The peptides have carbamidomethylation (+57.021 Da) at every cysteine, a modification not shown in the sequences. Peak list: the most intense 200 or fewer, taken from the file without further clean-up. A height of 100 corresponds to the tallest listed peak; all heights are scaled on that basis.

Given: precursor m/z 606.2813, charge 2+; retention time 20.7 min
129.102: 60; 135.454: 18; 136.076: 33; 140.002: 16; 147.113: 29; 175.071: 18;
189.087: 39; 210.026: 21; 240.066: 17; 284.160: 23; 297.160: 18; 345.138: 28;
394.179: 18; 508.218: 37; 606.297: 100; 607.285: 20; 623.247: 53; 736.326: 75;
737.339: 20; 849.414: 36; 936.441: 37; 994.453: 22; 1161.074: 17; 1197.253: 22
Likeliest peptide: SSTSLLDNCSK
Match confidence: 0.99
Could also be: -
Modifications: only the fixed ones; Chemical formula: C47H82N14O21S; Calculated mass: 1210.5500 Da; Share of listed intensity explained: 55%; Bond coverage: 8 of 10; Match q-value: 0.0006; Residues the ladder does not order: C9-S10
Identified fragments: y1 at 147.113; y3 at 394.179; y4 at 508.218; y5 at 623.247; y6 at 736.326; y7 at 849.414; y8 at 936.441; b2 at 175.071; y1-18 at 129.102; b4-18 at 345.138; int ST at 189.087

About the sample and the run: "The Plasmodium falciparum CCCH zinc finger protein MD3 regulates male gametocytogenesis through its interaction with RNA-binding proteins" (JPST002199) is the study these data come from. The peptides result from digestion with trypsin. Frag. method: HCD.